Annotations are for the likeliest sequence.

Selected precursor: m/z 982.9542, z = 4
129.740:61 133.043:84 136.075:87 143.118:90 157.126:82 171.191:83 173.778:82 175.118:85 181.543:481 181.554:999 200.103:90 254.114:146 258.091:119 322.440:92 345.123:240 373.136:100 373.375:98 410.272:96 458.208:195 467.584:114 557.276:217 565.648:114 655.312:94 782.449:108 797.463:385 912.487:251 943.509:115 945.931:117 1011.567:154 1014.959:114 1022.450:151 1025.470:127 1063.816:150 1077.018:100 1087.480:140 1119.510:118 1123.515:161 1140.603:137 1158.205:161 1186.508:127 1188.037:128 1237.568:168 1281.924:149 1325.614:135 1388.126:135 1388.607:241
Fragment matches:
133.043	imm(C(cam))
136.075	imm(Y)
175.118	y1
345.123	b3
373.136	internal ADAD
458.208	b4
557.276	b5
945.931	y16++
1022.450	y9
1123.515	y19++
1188.037	y20++
1237.568	y21++
Sequence: SPC(+57.02)IVLADADLDNAVEFAHHGVFYHQGQC(+57.02)C(+57.02)IAASR - 0.90
PTMs: carbamidomethylation on C3, carbamidomethylation on C29 and carbamidomethylation on C30
Theoretical neutral mass: 3927.7879 Da
Mass error: -0.1 ppm
Explained intensity: 23%
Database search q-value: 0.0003
From protein: Aldehyde dehydrogenase 1A1 (ALDH1A1, P00352)
Protein positions: 274-308
Measured neutral mass: 3927.788 Da

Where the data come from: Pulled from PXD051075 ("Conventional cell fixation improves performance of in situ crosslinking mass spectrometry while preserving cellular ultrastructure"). The study covers Escherichia coli and Homo sapiens. Recorded for this sample: strain: A549; material: cells; treatment: no fixation; dose: 1 mM labeling reagent; time: 30 min labeling; medium: Ham's F-12K with 10% FBS. Proteins were subjected to digestion with trypsin. The mass spectrometer used was Orbitrap Eclipse, with HCD as the fragmentation method.